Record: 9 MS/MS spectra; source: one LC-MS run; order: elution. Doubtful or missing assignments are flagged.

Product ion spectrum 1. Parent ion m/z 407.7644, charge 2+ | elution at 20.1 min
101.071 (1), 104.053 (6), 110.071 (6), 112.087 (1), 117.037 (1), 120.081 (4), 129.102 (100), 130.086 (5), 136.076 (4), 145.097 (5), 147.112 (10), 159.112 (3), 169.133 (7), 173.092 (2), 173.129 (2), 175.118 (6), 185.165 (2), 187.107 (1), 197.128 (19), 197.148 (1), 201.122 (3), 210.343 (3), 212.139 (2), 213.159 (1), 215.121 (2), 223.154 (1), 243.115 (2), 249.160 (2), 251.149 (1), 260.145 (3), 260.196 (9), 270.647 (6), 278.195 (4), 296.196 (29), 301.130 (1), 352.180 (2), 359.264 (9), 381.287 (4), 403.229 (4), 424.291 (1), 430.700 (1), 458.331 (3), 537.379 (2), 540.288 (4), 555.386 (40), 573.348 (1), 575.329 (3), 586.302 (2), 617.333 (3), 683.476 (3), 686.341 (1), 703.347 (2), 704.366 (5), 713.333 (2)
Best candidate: MKPVVIK
Confidence: secure, 98%
Identified fragments: 104.053 [imm(M)], 129.102 [y1-18], 130.086 [y1-17], 147.112 [y1], 243.115 [b2-17], 260.145 [b2], 260.196 [y2], 278.195 [y5^2], 296.196 [int PVV], 359.264 [y3], 424.291 [int KPVV], 458.331 [y4], 555.386 [y5], 683.476 [y6]

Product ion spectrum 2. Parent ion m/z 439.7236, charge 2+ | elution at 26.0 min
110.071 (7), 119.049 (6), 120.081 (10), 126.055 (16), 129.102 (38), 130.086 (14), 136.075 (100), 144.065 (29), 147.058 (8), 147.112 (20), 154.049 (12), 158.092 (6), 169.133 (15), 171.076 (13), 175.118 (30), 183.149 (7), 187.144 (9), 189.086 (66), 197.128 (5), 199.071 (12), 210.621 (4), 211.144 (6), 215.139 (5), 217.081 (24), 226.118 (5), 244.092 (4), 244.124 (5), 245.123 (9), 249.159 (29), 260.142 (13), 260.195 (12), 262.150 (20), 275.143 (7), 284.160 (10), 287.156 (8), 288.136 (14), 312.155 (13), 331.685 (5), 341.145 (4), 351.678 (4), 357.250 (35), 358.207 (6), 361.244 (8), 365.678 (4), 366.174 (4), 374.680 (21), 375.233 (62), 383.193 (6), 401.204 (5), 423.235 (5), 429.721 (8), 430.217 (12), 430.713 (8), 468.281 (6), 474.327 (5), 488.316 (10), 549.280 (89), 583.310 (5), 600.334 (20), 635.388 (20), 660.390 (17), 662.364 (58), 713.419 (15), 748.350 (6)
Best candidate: ESLC[+71.0371]SIR
Confidence: outside chance, 30%
Other contenders: ESIC[+71.0371]SIR, outside chance, 30%
Identified fragments for the first candidate: 158.092 [y1-17], 175.118 [y1], 189.086 [a2], 199.071 [b2-18], 217.081 [b2], 275.143 [y4^2], 312.155 [b3-18], 331.685 [y5^2], 358.207 [y3-17], 375.233 [y3], 430.713 [prec-18^2], 549.280 [y4], 662.364 [y5]

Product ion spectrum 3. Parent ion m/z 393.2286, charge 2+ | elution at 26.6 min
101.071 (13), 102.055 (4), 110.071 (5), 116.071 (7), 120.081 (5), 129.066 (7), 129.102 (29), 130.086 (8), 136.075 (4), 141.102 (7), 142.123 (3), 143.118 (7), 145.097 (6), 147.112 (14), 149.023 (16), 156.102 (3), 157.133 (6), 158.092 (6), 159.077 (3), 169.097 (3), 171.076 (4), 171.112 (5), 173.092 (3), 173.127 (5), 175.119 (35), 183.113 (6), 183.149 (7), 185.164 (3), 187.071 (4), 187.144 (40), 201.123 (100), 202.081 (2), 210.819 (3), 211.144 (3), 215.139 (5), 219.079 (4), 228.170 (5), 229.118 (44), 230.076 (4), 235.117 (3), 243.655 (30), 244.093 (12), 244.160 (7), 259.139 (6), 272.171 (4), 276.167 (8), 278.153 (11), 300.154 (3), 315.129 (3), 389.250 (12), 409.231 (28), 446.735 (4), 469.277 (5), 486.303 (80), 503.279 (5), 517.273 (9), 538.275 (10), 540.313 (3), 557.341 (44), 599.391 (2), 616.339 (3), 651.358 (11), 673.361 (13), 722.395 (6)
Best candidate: DLAPITR
Confidence: probable, 85%
Identified fragments: 141.102 [int AP-28], 158.092 [y1-17], 169.097 [int AP], 175.119 [y1], 183.149 [int PI-28], 201.123 [a2], 211.144 [int PI], 229.118 [b2], 243.655 [y4^2], 259.139 [y2-17], 276.167 [y2], 300.154 [b3], 389.250 [y3], 469.277 [y4-17], 486.303 [y4], 540.313 [y5-17], 557.341 [y5]
Another precursor seems to contribute: TLGADALEPHR, 3+, precursor 393.88. Ions: 215.139 [b2], 409.231 [y3], 538.275 [y4], 651.358 [y5], 722.395 [y6]

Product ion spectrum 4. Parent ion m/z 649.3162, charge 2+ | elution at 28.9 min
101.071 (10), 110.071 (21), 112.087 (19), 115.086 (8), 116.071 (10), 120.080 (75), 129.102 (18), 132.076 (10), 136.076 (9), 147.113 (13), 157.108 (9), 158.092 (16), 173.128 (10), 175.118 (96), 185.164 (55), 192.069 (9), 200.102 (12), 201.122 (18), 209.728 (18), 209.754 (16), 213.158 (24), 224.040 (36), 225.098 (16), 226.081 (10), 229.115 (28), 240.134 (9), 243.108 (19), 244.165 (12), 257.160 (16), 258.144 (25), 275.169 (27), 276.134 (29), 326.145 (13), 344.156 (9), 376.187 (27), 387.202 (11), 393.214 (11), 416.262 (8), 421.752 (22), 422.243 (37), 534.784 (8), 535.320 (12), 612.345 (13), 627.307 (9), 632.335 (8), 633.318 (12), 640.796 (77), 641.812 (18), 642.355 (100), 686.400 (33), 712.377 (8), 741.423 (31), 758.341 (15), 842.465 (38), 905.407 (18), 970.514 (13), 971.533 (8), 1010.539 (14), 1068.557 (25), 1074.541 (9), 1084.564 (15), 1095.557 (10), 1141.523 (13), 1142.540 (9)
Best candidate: RGENEATFFAR
Confidence: favoured, 80%
Identified fragments: 112.087 [imm(R-17)], 120.080 [imm(F)], 157.108 [y1-18], 158.092 [y1-17], 175.118 [y1], 326.145 [b3-17], 640.796 [prec-17^2], 712.377 [y6], 758.341 [b7], 905.407 [b8], 1141.523 [y10]

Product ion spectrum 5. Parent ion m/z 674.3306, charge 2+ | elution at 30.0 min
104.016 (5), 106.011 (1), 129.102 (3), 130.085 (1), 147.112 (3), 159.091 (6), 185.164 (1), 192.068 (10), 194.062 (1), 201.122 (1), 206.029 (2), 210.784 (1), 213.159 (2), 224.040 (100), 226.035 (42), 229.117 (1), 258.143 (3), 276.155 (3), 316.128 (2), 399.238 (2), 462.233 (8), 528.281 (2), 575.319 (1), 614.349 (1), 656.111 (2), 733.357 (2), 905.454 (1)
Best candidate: VEDVATPEGFQR
Confidence: uncertain, 55%
Identified fragments: 201.122 [a2], 229.117 [b2], 733.357 [y6], 905.454 [y8]

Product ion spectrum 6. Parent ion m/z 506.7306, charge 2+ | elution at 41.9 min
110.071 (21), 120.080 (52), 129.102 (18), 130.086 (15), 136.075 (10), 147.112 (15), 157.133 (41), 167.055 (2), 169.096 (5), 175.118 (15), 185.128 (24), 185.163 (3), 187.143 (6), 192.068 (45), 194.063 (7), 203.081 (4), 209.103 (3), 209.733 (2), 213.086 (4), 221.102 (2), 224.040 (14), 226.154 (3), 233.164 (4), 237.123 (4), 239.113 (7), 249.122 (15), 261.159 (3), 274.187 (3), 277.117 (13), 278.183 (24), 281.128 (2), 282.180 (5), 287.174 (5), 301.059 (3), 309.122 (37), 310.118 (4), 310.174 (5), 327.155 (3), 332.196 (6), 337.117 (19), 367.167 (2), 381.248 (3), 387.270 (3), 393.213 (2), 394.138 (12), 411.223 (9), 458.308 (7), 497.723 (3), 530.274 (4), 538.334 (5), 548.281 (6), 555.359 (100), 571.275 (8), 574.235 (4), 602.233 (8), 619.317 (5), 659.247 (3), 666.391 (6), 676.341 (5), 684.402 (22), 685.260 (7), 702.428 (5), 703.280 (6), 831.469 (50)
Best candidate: unassigned

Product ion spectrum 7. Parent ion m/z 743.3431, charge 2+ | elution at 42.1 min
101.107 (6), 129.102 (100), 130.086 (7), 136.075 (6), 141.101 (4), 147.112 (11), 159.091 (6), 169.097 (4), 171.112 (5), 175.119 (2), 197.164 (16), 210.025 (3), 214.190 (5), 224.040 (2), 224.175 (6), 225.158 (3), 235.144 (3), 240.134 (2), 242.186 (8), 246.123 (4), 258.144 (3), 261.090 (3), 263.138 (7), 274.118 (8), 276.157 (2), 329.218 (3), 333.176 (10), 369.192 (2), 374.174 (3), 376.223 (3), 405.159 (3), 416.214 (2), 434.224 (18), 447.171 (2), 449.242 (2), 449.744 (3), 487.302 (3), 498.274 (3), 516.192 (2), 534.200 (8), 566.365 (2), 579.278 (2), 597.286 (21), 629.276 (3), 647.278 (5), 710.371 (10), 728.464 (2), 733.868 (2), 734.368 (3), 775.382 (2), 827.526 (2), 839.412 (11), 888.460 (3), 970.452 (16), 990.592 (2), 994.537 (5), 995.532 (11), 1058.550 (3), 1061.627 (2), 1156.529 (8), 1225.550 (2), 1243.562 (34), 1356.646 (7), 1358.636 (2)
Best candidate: no peptide assigned
Seems to contain ions of: KISWMEIYTGEK, 2+, precursor 742.88. Ions: 147.112 [y1], 242.186 [b2], 276.157 [y2], 329.218 [b3], 333.176 [y3], 434.224 [y4], 597.286 [y5], 710.371 [y6], 775.382 [b6], 839.412 [y7], 888.460 [b7], 970.452 [y8], 1156.529 [y9], 1243.562 [y10], 1356.646 [y11]

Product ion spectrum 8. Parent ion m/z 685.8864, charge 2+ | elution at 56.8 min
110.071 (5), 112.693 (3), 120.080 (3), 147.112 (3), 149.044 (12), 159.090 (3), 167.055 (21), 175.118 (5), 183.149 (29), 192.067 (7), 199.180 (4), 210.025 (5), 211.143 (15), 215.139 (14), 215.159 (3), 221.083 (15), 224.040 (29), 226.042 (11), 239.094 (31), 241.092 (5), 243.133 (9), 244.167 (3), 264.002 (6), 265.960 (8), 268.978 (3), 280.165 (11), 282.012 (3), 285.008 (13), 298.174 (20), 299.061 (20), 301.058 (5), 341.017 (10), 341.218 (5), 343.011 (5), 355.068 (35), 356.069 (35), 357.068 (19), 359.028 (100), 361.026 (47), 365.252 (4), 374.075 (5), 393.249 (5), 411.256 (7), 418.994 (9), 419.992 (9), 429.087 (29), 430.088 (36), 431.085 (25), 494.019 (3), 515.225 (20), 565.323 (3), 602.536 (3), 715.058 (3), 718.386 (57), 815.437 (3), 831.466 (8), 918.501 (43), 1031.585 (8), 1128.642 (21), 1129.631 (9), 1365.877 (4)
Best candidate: LEPLSLPLFGER
Confidence: probable, 95%
Identified fragments: 120.080 [imm(F)], 175.118 [y1], 215.139 [a2], 243.133 [b2], 718.386 [y6], 831.466 [y7], 918.501 [y8], 1031.585 [y9], 1128.642 [y10]

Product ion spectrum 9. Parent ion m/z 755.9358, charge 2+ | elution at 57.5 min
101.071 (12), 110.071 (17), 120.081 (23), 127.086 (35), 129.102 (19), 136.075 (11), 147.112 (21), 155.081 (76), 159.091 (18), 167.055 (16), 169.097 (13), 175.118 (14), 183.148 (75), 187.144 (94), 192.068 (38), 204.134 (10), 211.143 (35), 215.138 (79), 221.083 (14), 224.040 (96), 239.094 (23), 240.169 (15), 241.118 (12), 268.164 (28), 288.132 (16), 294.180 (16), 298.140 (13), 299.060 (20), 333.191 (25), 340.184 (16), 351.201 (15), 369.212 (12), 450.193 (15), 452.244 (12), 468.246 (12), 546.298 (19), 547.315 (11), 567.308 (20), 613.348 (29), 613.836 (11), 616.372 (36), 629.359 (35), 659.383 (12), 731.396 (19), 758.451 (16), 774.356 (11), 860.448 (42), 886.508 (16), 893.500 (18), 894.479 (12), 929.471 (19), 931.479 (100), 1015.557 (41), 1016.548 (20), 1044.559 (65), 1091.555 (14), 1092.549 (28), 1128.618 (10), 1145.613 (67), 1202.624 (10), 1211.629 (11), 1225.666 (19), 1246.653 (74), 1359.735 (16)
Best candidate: TLAPIEQVINVWK
Confidence: secure, 99%
Identified fragments: 101.071 [imm(Q)], 129.102 [y1-18], 147.112 [y1], 159.091 [imm(W)], 187.144 [a2], 215.138 [b2], 268.164 [b3-18], 333.191 [y2], 340.184 [int PIE], 468.246 [int PIEQ], 546.298 [y4], 567.308 [int PIEQV], 613.348 [y10^2], 659.383 [y5], 758.451 [y6], 886.508 [y7], 1015.557 [y8]

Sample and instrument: Digestion was done with trypsin. The measurements were made on Q Exactive HF.